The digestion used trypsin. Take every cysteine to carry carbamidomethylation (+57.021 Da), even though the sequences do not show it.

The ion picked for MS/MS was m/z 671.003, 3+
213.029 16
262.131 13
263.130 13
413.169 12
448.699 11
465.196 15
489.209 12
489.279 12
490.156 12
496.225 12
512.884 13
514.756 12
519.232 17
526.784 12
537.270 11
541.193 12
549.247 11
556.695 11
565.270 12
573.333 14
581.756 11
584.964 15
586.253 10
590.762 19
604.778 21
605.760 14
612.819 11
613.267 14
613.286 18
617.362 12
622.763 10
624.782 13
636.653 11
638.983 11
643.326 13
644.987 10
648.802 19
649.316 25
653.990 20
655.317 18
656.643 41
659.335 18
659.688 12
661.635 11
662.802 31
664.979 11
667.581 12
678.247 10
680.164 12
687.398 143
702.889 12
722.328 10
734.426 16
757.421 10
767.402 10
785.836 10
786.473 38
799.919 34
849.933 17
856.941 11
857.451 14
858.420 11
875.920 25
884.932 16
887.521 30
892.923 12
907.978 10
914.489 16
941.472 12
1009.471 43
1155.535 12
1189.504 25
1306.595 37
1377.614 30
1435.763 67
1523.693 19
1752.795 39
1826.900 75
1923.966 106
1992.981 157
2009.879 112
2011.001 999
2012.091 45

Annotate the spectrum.
687.398 y6 | 786.473 y7 | 887.521 y8 | 1435.763 y13 | 799.919 y14++ | 856.941 y15++ | 1826.900 y16 | 1923.966 y17 | 413.169 b4 | 519.232 b9++ | 613.286 b11++ | 662.802 b12++ | 1523.693 b14 | 1306.595 b12-H2O | 1377.614 b13-H2O | 2011.001 prec | 465.196 FEST internal | 489.209 PNNY internal

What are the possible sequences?
SPNNYGKFESTVAQILDK
Est. probability: 99%

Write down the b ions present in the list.
b4, b9, b11, b12 and b14.

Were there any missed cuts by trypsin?
1, on the C-terminal side of K7.

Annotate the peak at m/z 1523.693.
That peak, m/z 1523.693, is b14: the first 14 residues (SPNNYGKFESTVAQ), charge 1+.

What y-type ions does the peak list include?
y6, y7, y8, y13, y14, y15, y16 and y17.